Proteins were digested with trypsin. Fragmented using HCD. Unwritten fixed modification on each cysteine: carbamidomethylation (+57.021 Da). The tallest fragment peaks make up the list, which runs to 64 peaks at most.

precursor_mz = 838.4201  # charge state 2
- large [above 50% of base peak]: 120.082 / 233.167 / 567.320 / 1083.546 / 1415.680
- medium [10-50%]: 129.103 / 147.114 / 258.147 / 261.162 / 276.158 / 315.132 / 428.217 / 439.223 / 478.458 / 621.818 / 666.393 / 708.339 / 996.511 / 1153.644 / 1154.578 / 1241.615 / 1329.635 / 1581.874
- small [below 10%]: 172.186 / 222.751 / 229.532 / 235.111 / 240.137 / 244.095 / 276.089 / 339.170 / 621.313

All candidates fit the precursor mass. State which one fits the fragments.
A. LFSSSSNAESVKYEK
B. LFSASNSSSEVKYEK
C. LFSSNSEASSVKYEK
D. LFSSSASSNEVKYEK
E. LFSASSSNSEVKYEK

(D)

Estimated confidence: confident
Ion assignments: 147.114 is y1 | 276.158 is y2 | 439.223 is y3 | 567.320 is y4 | 666.393 is y5 | 996.511 is y8 | 1083.546 is y9 | 1154.578 is y10 | 1241.615 is y11 | 621.313 is y11++ | 1415.680 is y13 | 708.339 is y13++ | 261.162 is b2 | 129.103 is y1-H2O | 258.147 is y2-H2O | 233.167 is a2 | 235.111 is FS internal | 244.095 is NE internal | 120.082 is imm. F | 621.818 is y11++ M+1